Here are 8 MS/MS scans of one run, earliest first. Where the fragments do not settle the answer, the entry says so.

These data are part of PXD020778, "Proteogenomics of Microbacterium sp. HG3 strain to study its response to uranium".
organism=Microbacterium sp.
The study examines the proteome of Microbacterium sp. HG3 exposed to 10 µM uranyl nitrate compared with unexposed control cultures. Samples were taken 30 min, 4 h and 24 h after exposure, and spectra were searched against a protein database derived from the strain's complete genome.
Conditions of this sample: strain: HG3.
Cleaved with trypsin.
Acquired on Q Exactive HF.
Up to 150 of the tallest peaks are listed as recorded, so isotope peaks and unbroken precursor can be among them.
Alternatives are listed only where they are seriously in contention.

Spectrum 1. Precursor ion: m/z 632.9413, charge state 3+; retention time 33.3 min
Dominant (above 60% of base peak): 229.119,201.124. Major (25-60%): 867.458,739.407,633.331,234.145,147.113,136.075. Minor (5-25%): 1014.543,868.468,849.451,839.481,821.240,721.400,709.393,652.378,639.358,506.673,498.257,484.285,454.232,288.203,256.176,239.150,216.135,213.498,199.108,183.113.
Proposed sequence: not identified

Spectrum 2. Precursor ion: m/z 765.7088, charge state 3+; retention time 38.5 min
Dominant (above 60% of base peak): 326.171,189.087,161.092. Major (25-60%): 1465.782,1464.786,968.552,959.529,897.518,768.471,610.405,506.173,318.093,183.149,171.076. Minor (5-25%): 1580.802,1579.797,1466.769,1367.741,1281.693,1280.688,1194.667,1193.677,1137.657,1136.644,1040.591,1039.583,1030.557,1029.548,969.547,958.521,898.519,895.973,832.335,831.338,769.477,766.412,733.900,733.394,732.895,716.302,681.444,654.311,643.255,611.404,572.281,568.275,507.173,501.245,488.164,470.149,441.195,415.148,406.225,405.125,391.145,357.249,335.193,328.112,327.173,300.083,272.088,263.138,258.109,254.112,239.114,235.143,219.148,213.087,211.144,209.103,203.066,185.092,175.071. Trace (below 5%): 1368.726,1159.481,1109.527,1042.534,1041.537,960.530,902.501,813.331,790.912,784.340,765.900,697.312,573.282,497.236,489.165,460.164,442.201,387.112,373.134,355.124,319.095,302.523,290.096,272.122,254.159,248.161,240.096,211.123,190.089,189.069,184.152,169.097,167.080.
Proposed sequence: unknown

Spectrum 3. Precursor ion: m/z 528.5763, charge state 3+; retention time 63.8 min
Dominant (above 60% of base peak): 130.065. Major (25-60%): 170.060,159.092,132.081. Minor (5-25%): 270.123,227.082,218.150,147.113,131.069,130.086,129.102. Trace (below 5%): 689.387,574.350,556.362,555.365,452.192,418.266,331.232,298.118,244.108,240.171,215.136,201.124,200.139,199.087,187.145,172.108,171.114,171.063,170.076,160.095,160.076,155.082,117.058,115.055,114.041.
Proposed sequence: no reliable match

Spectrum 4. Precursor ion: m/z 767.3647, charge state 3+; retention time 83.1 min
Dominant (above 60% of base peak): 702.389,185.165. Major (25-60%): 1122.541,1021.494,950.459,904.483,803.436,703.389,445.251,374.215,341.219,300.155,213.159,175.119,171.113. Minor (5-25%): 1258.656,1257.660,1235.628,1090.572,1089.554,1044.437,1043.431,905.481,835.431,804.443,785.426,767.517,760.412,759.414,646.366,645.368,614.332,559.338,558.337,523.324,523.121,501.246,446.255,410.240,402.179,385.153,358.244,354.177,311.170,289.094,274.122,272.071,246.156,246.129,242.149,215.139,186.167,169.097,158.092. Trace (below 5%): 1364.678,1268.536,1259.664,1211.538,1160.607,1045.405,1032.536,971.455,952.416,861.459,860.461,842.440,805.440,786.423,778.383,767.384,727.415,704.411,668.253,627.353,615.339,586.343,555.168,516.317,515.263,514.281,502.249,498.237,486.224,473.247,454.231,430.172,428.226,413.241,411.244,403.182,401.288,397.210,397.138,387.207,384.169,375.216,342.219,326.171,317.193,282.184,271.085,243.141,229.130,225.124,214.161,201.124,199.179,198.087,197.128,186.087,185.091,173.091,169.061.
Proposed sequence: none found

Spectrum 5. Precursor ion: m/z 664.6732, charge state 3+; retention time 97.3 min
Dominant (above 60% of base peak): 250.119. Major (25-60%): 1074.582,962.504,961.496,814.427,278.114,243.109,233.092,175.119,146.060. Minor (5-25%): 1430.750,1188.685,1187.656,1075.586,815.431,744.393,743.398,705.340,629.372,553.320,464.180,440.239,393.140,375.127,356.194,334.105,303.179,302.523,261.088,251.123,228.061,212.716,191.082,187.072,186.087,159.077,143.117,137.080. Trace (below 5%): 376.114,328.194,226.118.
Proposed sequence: unidentified

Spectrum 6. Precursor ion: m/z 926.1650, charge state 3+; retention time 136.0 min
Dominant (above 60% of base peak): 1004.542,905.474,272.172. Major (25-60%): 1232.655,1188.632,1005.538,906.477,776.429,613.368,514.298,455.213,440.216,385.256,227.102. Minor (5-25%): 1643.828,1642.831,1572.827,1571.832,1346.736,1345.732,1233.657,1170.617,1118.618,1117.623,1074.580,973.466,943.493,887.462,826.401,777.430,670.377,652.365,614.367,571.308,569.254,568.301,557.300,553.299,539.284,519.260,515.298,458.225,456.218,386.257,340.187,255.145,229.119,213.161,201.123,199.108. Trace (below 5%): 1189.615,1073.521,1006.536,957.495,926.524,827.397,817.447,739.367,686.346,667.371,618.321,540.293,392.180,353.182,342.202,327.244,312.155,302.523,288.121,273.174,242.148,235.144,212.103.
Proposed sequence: not identified

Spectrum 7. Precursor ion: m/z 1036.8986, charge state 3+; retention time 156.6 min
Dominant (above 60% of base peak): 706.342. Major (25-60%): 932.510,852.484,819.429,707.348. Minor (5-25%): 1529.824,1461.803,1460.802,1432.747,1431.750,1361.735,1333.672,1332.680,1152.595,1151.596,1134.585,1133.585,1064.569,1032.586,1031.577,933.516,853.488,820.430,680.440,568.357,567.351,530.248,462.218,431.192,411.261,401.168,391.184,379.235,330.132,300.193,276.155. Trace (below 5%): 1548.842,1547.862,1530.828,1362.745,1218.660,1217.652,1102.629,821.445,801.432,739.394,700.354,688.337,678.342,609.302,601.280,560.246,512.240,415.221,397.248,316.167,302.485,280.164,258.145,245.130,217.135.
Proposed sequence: no confident match

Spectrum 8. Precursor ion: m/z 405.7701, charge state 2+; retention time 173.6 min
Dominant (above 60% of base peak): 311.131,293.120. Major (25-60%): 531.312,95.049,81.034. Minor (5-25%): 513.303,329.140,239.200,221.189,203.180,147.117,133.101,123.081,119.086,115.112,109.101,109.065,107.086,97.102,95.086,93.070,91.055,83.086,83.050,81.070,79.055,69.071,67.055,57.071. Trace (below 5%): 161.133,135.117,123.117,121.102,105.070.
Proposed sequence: unknown